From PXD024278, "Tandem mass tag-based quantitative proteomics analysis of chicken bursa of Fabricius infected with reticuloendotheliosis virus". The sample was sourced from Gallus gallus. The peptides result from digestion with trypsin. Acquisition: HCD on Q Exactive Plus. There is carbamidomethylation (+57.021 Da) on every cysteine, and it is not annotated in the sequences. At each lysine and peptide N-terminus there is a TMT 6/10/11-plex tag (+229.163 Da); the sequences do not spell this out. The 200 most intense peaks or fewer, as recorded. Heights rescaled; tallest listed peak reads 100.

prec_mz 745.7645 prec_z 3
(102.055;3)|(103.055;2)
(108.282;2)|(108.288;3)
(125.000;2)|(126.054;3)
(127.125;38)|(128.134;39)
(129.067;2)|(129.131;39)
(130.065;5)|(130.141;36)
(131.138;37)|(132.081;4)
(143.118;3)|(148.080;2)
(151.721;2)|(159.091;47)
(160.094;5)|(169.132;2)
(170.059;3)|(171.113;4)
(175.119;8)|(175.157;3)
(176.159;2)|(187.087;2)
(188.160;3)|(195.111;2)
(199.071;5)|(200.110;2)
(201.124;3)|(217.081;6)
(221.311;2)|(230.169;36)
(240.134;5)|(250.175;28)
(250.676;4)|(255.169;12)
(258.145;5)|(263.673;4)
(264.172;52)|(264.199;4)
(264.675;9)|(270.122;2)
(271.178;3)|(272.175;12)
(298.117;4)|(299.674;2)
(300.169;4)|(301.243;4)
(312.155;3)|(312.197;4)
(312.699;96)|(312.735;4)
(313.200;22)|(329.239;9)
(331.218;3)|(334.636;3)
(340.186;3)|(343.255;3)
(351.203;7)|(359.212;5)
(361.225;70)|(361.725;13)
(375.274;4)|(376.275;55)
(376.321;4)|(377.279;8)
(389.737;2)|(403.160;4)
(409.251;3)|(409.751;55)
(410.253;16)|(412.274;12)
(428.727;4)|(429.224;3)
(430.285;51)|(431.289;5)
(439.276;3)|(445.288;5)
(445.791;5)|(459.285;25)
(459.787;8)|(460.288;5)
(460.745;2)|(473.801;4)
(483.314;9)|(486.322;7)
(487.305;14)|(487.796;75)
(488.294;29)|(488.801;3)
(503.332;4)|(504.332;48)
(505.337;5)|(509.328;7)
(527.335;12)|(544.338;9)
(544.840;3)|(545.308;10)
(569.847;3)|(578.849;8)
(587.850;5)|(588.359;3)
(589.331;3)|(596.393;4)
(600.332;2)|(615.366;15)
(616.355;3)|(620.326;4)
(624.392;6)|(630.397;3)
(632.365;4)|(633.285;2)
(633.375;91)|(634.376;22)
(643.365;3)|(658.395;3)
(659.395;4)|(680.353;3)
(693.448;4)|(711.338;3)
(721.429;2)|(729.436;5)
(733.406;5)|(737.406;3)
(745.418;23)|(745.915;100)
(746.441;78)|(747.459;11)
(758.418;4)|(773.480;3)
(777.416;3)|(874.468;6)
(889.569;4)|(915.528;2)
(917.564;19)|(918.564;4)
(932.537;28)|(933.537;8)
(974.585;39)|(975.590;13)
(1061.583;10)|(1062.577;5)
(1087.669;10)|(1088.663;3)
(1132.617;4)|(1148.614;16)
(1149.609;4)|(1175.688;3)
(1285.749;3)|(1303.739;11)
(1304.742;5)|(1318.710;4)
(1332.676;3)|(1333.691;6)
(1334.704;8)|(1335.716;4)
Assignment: VTPPPPVGLSEWIEQK
P(correct): 0.99
Elemental formula: C99[13C]8H169N21[15N]2O28
Mass error: +0.0 ppm
Explained intensity: 47%
Cleavages seen: 12 of 15
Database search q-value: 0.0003
Neutral mass: 2234.272 Da
Order not shown by the fragments: P5-V7, W12-I13
Peaks accounted for: 102.055 [imm(E)]; 127.125 [reporter]; 128.134 [reporter]; 129.131 [reporter]; 130.141 [reporter]; 131.138 [reporter]; 143.118 [int. GL-CO]; 159.091 [imm(W)]; 160.094 [imm(W) iso1]; 171.113 [int. GL]; 195.111 [int. PP]; 199.071 [int. SE-H2O]; 201.124 [int. LS]; 217.081 [int. SE]; 230.169 [tag ion]; 240.134 [int. GLS-H2O]; 258.145 [int. GLS]; 272.175 [int. WI-CO]; 300.169 [int. WI]; 301.243 [a1]; 329.239 [b1]; 351.203 [int. PPVG]; 376.275 [y1]; 377.279 [y1 iso1]; 403.160 [int. SEW]; 412.274 [b2-H2O]; 430.285 [b2]; 431.289 [b2 iso1]; 486.322 [y2-H2O]; 487.305 [y2-NH3]; 504.332 [y2]; 505.337 [y2 iso1]; 509.328 [b3-H2O]; 527.335 [b3]; 545.308 [int. PPPPVG]; 596.393 [a4]; 615.366 [y3-H2O]; 616.355 [y3-NH3]; 624.392 [b4]; 633.375 [y3]; 634.376 [y3 iso1]; 729.436 [y4-NH3]; 889.569 [a7]; 917.564 [b7]; 918.564 [b7 iso1]; 932.537 [y5]; 933.537 [y5 iso1]; 974.585 [b8]; 975.590 [b8 iso1]; 1061.583 [y6]; 1062.577 [y6 iso1]; 1087.669 [b9]; 1088.663 [b9 iso1]; 1148.614 [y7]; 1149.609 [y7 iso1]; 1303.739 [b11]; 1304.742 [b11 iso1]; 1318.710 [y9]
Apparently also in the isolation window: EFNIPLEMLR, 2+, precursor 745.92. Ions: 175.119 [y1]; 620.326 [b3]; 733.406 [b4]; 758.418 [y6]; 1132.617 [y9]